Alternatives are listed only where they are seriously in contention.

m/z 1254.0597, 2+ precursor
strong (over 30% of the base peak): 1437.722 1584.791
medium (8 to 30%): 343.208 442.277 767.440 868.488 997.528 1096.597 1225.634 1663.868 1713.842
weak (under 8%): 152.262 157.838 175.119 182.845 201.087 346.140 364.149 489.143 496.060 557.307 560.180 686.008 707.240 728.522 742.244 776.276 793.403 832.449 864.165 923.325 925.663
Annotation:
m/z 175.119: y1 +R
m/z 343.208: y3 +PA
m/z 442.277: y4 +V
m/z 557.307: y5 +D
m/z 767.440: y7 +PI
m/z 868.488: y8 +T
m/z 997.528: y9 +E
m/z 1096.597: y10 +V
m/z 1225.634: y11 +E
m/z 1437.722: y13 +PD
m/z 1584.791: y14 +F
m/z 1713.842: y15 +E
m/z 201.087: b2 +EA
m/z 364.149: b3 +Y
m/z 923.325: b8
m/z 346.140: b3-H2O
m/z 776.276: b7-H2O
m/z 489.143: int. DDEE
Shortlist:
#1 EAYADDEEFPDEVETPIDVPAR [99%]
Mods: none
Chemical formula: C109H159N25O43
Precursor error: +1.0 ppm
Matched intensity: 85%
Bond coverage: 14 of 21
Measured neutral mass: 2506.105 Da
Stretches of unproven order: E1-A2, A4-E7, P10-D11, P16-I17, P20-A21

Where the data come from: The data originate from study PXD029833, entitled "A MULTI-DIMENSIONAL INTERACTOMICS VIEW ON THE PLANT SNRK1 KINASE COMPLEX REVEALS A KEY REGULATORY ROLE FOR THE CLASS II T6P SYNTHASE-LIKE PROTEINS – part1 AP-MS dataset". Organism of origin: Arabidopsis thaliana. The study maps the protein interaction landscape of the plant SnRK1 kinase complex in Arabidopsis. This part holds affinity purification–mass spectrometry runs of GSrhino-tagged SnRK1 subunits and interactors, expressed in cell cultures or seedlings, with some experiments using DSP cross-linking or digitonin. For digestion, trypsin was used.